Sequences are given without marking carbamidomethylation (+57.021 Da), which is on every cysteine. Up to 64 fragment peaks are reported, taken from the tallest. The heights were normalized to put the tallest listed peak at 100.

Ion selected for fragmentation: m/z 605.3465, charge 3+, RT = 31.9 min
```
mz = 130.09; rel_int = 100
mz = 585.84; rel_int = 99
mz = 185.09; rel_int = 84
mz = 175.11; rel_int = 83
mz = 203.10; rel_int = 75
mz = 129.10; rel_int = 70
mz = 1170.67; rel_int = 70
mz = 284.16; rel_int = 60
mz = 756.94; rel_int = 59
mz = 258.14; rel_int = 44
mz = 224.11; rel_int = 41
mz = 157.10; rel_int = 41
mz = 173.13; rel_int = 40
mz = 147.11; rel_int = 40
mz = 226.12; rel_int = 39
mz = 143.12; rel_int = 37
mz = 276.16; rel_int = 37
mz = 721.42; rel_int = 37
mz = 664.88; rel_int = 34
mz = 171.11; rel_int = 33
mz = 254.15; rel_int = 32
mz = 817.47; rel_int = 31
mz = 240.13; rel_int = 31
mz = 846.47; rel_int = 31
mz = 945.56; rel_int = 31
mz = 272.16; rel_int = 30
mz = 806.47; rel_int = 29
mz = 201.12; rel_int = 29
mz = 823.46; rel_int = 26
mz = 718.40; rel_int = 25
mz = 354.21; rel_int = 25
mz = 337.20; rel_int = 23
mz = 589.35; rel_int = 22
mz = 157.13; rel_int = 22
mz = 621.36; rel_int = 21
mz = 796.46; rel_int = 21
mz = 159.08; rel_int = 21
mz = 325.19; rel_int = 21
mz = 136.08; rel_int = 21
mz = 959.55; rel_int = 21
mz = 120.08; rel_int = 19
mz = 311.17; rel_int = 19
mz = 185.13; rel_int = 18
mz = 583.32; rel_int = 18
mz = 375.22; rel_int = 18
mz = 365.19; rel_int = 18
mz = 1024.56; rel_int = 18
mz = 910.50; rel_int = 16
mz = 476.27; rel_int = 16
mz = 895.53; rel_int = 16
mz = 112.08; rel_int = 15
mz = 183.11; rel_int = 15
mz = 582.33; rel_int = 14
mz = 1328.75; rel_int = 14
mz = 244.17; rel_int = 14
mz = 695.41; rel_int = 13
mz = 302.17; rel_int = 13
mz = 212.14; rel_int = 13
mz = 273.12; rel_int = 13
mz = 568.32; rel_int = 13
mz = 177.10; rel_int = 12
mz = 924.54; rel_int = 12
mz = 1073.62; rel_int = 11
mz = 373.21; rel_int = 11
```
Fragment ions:
- y1-17, 130.09
- y10^2, 585.84
- b2-18, 185.09
- a2, 175.11
- b2, 203.10
- y1-18, 129.10
- y10, 1170.67
- b3-18, 284.16
- y14^2, 756.94
- y2-18, 258.14
- int(TV-28), 173.13
- y1, 147.11
- int(PQ), 226.12
- int(VA-28), 143.12
- y2, 276.16
- y13^2, 721.42
- y12^2, 664.88
- int(VA), 171.11
- int(TVA-18), 254.15
- y7, 817.47
- y8, 945.56
- int(TVA), 272.16
- y15^2, 806.47
- int(TV), 201.12
- y6, 718.40
- int(PQK), 354.21
- y5, 589.35
- int(AL-28), 157.13
- y11^2, 621.36
- int(SA), 159.08
- int(AL), 185.13
- y3, 375.22
- y4, 476.27
- int(TV-18), 183.11
- int(PQKVE), 582.33
- y12, 1328.75
- int(PQKVEL), 695.41
- b3, 302.17
- y9, 1073.62
- b4, 373.21
Top candidate: TTVALSAPQKVELTVEK
P(correct): 0.99
Competing matches: nothing close
Modifications: none
Monoisotopic mass: 1813.0197 Da
Backbone bonds with an ion: 15 of 16

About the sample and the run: In terms of species, the sample is from Equus caballus. Digestion of the proteins employed trypsin. Instrument: Q Exactive HF, HCD.